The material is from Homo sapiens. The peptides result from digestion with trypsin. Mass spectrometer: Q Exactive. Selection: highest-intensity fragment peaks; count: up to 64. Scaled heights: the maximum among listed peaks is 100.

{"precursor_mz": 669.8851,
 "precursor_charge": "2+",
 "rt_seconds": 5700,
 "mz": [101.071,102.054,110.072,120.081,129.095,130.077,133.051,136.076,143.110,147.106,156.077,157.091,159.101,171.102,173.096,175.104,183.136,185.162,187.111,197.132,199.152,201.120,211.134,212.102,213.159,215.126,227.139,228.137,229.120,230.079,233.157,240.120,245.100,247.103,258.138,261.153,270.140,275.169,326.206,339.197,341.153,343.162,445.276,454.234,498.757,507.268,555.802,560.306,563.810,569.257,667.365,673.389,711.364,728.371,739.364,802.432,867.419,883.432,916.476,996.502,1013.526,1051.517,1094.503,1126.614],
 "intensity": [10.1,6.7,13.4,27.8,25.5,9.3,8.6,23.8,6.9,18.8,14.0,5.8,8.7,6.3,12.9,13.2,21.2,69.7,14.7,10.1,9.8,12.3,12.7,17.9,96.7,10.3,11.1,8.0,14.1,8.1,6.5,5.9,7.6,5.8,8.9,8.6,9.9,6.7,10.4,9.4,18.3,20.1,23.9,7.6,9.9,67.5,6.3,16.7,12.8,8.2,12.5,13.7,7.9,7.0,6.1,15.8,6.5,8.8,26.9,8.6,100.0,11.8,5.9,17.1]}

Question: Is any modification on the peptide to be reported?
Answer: None to report.

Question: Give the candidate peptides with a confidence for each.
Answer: VLLPNEIDGLQK
P(correct): 99%

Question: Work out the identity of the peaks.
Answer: 101.071 [imm Q]; 102.054 [imm E]; 185.162 [a2]; 212.102 [internal PN]; 213.159 [b2]; 229.120 [internal ID]; 275.169 [y2]; 445.276 [y4]; 454.234 [internal LPNE]; 498.757 [y9-17^2]; 507.268 [y9^2]; 560.306 [y5]; 563.810 [y10^2]; 569.257 [internal PNEID]; 673.389 [y6]; 802.432 [y7]; 916.476 [y8]; 996.502 [y9-17]; 1013.526 [y9]; 1126.614 [y10]

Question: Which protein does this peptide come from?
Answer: Serpin B3 (SERPINB3, P29508), residues 245 to 256; number of other genes with the same peptide: 1.

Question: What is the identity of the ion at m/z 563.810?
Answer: Ion: y10^2. m/z: 563.810. Corresponds to the last 10 residues (LPNEIDGLQK), charge 2+.

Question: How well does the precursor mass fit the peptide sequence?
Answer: From the calculated m/z, 669.8850, an error of +0.1 ppm follows.

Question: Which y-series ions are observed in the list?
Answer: y2, y4, y5, y6, y7, y8, y9 and y10.